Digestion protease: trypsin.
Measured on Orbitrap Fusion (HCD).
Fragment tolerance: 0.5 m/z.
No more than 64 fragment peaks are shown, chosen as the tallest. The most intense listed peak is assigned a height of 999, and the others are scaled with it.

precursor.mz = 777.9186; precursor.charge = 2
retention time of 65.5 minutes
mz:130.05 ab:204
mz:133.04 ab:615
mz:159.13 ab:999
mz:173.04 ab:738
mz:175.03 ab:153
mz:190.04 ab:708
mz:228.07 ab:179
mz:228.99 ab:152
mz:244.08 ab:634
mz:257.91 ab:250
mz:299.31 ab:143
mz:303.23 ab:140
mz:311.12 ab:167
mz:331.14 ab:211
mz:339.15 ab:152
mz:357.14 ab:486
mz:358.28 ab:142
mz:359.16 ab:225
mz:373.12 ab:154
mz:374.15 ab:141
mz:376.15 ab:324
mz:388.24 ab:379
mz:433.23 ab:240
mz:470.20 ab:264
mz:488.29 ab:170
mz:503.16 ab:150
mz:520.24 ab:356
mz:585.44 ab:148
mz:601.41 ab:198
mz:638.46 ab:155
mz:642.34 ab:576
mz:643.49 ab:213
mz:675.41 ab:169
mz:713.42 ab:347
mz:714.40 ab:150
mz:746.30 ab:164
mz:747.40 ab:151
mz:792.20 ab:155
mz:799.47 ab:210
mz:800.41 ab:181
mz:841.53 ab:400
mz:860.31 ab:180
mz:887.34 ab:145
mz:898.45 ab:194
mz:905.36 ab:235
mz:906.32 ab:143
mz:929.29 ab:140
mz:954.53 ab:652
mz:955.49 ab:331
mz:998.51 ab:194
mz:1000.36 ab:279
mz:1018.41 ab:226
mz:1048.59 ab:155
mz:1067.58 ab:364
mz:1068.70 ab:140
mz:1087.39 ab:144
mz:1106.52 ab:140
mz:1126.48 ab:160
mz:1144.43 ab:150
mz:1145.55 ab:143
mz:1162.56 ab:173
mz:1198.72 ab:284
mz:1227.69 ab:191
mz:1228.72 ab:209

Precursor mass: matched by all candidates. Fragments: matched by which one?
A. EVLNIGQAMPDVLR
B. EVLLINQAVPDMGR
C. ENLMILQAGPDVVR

ENLMILQAGPDVVR, choice C. Matched b and y ions stand at 4 for A, 4 for B and 13 for C.

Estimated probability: 0.99
Annotation:
y1: 175.03
b2: 244.08
b3-H2O: 339.15
b3: 357.14
b3 iso1: 358.28
y3: 373.12
b4-H2O: 470.20
y4 or b4: 488.29
y5: 585.44
b5: 601.41
y6: 642.34
y6 iso1: 643.49
y7: 713.42
b6: 714.40
y8: 841.53
y9: 954.53
y9 iso1: 955.49
y10: 1067.58
y10 iso1: 1068.70
y11: 1198.72